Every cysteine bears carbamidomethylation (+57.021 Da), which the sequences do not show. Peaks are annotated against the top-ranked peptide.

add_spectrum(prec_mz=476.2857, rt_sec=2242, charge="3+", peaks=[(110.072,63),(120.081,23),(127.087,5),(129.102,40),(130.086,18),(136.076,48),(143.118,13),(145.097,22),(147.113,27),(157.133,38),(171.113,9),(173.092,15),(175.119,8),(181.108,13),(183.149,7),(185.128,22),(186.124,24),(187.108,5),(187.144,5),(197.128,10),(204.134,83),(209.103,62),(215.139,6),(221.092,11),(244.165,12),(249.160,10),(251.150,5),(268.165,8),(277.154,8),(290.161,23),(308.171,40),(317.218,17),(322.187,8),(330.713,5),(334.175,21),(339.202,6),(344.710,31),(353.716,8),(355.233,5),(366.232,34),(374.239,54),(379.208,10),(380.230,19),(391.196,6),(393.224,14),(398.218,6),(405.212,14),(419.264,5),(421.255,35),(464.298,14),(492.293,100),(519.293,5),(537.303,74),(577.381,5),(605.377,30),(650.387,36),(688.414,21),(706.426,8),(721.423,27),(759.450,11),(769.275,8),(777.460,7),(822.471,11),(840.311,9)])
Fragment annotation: 110.072 Imm-H; 129.102 y1-18; 130.086 y1-17; 136.076 Imm-Y; 143.118 internal AV-28; 145.097 internal TA-28; 147.113 y1; 157.133 internal IA-28; 171.113 internal AV; 173.092 internal TA; 181.108 a2; 185.128 internal IA; 186.124 y2-18; 187.108 y2-17; 187.144 internal LT-28; 197.128 internal LT-18; 204.134 y2; 209.103 b2; 215.139 internal LT; 221.092 internal YG; 249.160 internal IY-28; 277.154 internal IY; 290.161 b3-18; 308.171 b3; 317.218 y3; 334.175 internal IYG; 344.710 b7-18^2+; 353.716 b7^2+; 355.233 internal AVIA; 374.239 y4; 380.230 b8-18^2+; 391.196 internal YGIG; 405.212 internal AIYG; 421.255 b4; 464.298 a5; 492.293 b5; 537.303 y5; 577.381 a6; 605.377 b6; 650.387 y6; 688.414 b7-18; 706.426 b7; 721.423 y7; 759.450 b8-18; 777.460 b8; 822.471 y8
Assignment: HAVIALTAIYGIGK
Certainty: 0.99
Molecular formula: C67H111N17O17 | Share of listed intensity explained: 87% | Bonds covered: 12 of 13 | Protein's organism: Aliivibrio salmonicida | Residues whose order the peaks leave open: H1-A2

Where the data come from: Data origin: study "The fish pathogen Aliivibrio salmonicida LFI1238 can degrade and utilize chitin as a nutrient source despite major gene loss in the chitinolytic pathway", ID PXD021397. Sample species: Aliivibrio salmonicida LFI1238. The sample: strain: LFI1238; medium: minimal medium with 1% beta-chitin as sole carbon source; time: mid-exponential phase. Proteolysis was carried out with trypsin. The peptide ions were fragmented by HCD; the mass spectrometer was Q Exactive.